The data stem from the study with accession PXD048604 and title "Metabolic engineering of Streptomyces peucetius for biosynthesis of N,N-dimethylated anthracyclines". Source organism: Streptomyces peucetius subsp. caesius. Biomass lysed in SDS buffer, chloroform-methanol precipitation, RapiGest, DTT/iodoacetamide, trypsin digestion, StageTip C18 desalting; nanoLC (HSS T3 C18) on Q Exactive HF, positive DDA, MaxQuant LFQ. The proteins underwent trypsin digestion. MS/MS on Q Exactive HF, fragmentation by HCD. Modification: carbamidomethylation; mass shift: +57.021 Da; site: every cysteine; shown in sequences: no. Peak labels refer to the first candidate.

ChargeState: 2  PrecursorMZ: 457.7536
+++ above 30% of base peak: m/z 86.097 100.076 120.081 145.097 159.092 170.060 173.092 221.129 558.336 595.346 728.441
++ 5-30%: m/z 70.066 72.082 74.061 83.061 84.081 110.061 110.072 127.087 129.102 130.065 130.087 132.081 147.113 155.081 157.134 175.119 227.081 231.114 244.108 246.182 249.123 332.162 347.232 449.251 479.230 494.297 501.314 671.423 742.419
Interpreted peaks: y1 +K 147.11, y2 +V 246.18, y3 +T 347.23, y4 +F 494.30, y5 +T 595.35, y6 +F 742.42, b2 +AT 173.09, y1-H2O 129.10, y1-NH3 130.09, b2-H2O 155.08, a2 145.10, V immonium 72.08, T immonium 74.06, K-NH3 immonium 84.08, F immonium 120.08
Rank 1: ATFTFTVK (confidence 99%)
PTMs: none | Calculated monoisotopic mass: 913.4909 Da | Precursor mass error: +1.9 ppm | Matched intensity: 39% | Bonds covered: 6 of 7 | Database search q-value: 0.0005 | Neutral mass: 913.493 Da